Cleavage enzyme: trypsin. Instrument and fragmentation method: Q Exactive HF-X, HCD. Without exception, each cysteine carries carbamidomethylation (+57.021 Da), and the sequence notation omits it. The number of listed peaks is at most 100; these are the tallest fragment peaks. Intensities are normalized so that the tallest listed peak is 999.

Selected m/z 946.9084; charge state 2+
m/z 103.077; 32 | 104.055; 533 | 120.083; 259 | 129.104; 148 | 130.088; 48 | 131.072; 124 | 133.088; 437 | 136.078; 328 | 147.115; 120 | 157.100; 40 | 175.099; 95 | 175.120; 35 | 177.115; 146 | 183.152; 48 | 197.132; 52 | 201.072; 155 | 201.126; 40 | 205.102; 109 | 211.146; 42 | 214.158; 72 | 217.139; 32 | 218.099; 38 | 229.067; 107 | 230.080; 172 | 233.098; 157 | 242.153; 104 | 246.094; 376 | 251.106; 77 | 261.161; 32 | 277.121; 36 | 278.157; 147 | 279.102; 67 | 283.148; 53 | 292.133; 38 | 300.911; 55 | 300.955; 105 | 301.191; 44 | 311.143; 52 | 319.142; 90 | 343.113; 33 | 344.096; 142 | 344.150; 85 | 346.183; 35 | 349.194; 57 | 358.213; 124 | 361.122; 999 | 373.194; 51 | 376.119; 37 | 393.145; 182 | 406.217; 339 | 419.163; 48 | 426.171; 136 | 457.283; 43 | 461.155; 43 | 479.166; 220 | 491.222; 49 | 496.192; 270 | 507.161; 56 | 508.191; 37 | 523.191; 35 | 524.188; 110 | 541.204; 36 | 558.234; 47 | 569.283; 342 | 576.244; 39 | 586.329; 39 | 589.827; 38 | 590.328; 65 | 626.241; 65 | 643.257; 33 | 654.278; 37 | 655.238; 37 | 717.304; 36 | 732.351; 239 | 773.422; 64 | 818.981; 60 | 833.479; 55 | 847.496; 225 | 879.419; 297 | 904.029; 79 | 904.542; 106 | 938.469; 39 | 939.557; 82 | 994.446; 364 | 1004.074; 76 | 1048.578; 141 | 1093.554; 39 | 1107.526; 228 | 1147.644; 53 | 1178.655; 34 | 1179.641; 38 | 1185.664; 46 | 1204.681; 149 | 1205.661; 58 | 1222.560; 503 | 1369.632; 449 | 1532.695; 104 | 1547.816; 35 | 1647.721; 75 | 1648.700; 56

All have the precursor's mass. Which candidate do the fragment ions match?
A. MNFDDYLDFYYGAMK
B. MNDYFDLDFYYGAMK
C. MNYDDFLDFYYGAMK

Answer: B, MNDYFDLDFYYGAMK. Count the b and y ions that match: 12 for A, 16 for B and 13 for C.

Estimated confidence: 0.99
Explained peaks: 147.115 y1 | 278.157 y2 | 349.194 y3 | 406.217 y4 | 569.283 y5 | 732.351 y6 | 879.419 y7 | 994.446 y8 | 1107.526 y9 | 1222.560 y10 | 1369.632 y11 | 1532.695 y12 | 1647.721 y13 | 246.094 b2 | 361.122 b3 | 524.188 b4 | 129.104 y1-H2O | 130.088 y1-NH3 | 229.067 b2-NH3 | 343.113 b3-H2O | 344.096 b3-NH3 | 507.161 b4-NH3 | 218.099 a2 | 496.192 a4 | 230.080 int. ND | 251.106 int. DY-CO | 279.102 int. DY | 283.148 int. YF-CO | 292.133 int. YGA | 311.143 int. YF | 344.150 int. DLD | 393.145 int. NDY | 426.171 int. DYF | 491.222 int. FDLD | 104.055 immonium M | 120.083 immonium F | 136.078 immonium Y
Probable second peptide in the scan: TMIDDLGVTTFIEVGPGK [z=2] - 233.098 b2 | 301.191 y3 | 346.183 b3 | 358.213 y4 | 457.283 y5 | 576.244 b5 | 586.329 y6 | 1048.578 y10 | 1147.644 y11 | 1547.816 y15